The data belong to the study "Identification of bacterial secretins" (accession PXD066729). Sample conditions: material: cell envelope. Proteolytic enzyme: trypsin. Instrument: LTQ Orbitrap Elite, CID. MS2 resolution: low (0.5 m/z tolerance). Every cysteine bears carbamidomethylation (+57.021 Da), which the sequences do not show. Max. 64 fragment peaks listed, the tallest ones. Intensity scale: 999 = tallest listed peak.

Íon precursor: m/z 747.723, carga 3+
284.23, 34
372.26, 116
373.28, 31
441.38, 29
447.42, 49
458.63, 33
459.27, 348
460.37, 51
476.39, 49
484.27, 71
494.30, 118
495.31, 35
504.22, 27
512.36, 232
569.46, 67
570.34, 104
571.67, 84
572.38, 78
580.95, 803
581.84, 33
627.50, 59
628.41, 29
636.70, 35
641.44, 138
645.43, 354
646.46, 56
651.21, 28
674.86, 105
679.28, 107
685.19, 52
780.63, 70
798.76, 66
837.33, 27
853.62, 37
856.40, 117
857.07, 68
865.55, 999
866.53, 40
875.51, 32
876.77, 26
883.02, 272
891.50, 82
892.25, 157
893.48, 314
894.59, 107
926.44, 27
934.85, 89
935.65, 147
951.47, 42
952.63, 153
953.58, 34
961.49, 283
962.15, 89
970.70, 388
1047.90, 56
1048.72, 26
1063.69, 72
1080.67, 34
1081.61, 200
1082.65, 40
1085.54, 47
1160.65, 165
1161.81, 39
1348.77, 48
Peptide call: TSLPLPQ[+0.9840]DVEPGIFTWSPQK
Certainty: probable
Other contenders: nothing close
Elemental formula: C104H157N23O32; Monoisotopic mass: 2240.1365 Da; Bonds covered: 9 of 19; Source protein: Lipoprotein (MXAN_2710, Q1D8U6); Measured neutral mass: 2240.147 Da; Stretches of unproven order: T1-L3, P4-L5, P6-D8, G12-I13, F14-W16, P18-K20
Annotation: y15++ (865.55), y10++ (580.95), y17++ (970.70), y5 or y11++ (645.43), y4 (459.27), y7 (893.48), y17-H2O++ (961.49), b16-H2O++ (883.02), b5 (512.36), b10 (1081.61), y10 (1160.65), b16++ (892.25), b9 (952.63), b17++ (935.65), b5-H2O (494.30), y15-H2O++ (856.40), y3 (372.26), y7 M+1 (894.59), b13++ (674.86), y9 (1063.69), y4 M+1 (460.37), y7++ (447.42), b13 (1348.77), b10 M+1 (1082.65), y10 M+1 (1161.81), b8 (853.62), b5-H2O M+1 (495.31), b3-H2O (284.23), b9 M+1 (953.58), y7-H2O (875.51), y3 M+1 (373.28), y4-H2O (441.38)